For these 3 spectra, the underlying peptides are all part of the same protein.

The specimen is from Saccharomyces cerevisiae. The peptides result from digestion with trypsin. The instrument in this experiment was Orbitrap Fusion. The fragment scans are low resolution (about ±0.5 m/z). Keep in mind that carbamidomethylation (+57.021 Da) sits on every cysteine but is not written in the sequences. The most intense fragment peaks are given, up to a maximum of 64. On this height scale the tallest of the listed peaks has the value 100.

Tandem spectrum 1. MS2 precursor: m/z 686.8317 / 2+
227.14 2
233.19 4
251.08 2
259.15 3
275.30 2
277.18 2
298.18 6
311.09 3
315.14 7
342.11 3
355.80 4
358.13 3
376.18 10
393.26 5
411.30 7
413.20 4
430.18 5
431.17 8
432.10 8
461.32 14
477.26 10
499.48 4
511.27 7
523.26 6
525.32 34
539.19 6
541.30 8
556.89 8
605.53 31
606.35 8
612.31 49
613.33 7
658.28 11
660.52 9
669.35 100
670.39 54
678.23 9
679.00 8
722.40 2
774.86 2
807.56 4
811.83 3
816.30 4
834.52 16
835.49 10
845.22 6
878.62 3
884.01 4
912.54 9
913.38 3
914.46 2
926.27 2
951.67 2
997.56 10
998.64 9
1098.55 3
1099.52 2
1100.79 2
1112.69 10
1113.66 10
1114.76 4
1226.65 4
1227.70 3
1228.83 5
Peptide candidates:
#1 YPDYFPEWKK: 0.99
Fragment assignments:
- a2, 233.19
- y2, 275.30
- b3-H2O, 358.13
- b3, 376.18
- y3, 461.32
- y7 2+, 499.48
- a4, 511.27
- b4, 539.19
- y8 2+, 556.89
- y9 2+, 605.53
- a5, 658.28
- y6, 834.52
- y6 isotope, 835.49
- b7, 912.54
- b7 isotope, 913.38
- y7, 997.56
- b8, 1098.55
- b8 isotope, 1099.52
- y8, 1112.69
- b9, 1226.65
- b9 isotope, 1227.70

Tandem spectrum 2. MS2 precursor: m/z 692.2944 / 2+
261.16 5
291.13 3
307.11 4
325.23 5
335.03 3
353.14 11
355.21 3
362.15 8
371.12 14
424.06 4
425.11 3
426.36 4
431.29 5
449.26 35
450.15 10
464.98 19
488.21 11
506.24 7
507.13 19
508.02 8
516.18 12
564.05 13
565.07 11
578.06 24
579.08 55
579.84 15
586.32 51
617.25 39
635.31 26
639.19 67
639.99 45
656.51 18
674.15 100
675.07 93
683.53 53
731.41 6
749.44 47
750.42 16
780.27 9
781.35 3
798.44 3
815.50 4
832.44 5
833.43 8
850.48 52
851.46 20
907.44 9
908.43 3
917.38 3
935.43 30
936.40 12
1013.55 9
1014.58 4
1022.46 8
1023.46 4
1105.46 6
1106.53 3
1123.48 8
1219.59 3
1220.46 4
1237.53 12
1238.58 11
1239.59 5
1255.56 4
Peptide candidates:
#1 [Gln->pyro-Glu]-QDGSYTYHSTNK: 0.99
Fragment assignments:
- y2, 261.16
- b4-H2O, 353.14
- y3, 362.15
- b4, 371.12
- y4-H2O, 431.29
- y4, 449.26
- y4 isotope, 450.15
- a5, 506.24
- b5-H2O, 516.18
- y5, 586.32
- b6-H2O, 617.25
- b6, 635.31
- prec-H2O 2+, 683.53
- y6-H2O, 731.41
- y6, 749.44
- y6 isotope, 750.42
- b7-H2O, 780.27
- b7, 798.44
- y7-H2O, 832.44
- y7-NH3, 833.43
- y7, 850.48
- y7 isotope, 851.46
- a8, 907.44
- b8-H2O, 917.38
- b8, 935.43
- b8 isotope, 936.40
- y8, 1013.55
- y8 isotope, 1014.58
- b9, 1022.46
- b9 isotope, 1023.46
- b10-H2O, 1105.46
- b10, 1123.48
- b11-H2O, 1219.59
- b11-NH3, 1220.46
- b11, 1237.53
- b11 isotope, 1238.58
- y11-NH3, 1255.56

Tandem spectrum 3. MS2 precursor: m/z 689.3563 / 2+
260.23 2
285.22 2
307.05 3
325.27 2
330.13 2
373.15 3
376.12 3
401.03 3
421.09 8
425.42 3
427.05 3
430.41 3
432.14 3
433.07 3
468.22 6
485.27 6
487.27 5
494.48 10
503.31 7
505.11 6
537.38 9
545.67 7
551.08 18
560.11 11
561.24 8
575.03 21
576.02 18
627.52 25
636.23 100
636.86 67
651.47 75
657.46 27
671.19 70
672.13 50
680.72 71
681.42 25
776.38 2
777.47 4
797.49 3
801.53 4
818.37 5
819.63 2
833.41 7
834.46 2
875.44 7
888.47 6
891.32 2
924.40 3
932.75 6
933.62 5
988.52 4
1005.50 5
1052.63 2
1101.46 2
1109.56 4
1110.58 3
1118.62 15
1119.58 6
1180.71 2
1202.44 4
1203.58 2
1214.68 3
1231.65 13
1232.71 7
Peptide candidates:
#1 QRFQGCNNLIK: 0.99
Fragment assignments:
- y2, 260.23
- b2, 285.22
- b3, 432.14
- y4, 487.27
- b8-H2O 2+, 494.48
- b4 or b9 2+, 560.11
- prec-H2O 2+, 680.72
- b6, 777.47
- y7-NH3, 801.53
- y7, 818.37
- b7, 891.32
- b8-NH3, 988.52
- b8, 1005.50
- b9-NH3, 1101.46
- b9, 1118.62
- b9 isotope, 1119.58
- b10-NH3, 1214.68
- b10, 1231.65

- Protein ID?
  Actin-like protein ARP9 (ARP9, Q05123).

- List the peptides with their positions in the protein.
  QDGSYTYHSTNK (47-58), QRFQGCNNLIK (297-307), YPDYFPEWKK (412-421).

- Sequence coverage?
  Covered residues: 33/467 (7%).